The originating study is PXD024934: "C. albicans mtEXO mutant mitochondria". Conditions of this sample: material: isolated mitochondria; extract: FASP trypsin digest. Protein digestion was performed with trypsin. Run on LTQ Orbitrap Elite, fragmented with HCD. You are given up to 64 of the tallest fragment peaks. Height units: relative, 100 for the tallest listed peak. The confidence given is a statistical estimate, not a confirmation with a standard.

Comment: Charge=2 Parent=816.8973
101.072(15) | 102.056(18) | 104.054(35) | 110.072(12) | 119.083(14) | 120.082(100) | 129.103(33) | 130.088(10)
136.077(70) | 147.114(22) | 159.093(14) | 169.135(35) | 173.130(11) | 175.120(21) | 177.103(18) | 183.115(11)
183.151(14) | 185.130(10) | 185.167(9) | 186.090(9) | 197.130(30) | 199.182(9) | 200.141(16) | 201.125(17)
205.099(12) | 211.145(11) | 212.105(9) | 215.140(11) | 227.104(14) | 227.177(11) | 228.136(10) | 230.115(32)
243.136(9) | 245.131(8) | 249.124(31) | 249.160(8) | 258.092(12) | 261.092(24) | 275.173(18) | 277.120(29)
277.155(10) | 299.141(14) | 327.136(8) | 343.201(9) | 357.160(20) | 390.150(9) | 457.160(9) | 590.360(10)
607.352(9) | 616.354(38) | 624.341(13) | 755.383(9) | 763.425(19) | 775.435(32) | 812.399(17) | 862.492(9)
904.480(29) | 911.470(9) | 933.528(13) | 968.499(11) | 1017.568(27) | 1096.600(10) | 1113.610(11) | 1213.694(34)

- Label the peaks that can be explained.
  147.114 y1, 616.354 y5, 763.425 y6, 862.492 y7, 933.528 y8, 1096.600 y9, 277.120 b2, 129.103 y1-H2O, 130.088 y1-NH3, 390.150 b3-H2O, 102.056 a1, 249.124 a2, 357.160 int(PC(cam)V), 104.054 imm(M), 120.082 imm(F), 136.077 imm(Y)

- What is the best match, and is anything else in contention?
  EFMEYAVFPC(cam)VLK (confident, 99%)

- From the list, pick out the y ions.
  y1, y5, y6, y7, y8 and y9.

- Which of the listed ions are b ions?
  b2.

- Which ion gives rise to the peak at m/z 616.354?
  You are looking at y5 at m/z 616.354, which corresponds to the last 5 residues (PCVLK), charge 1+.

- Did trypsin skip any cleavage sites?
  Count: 0.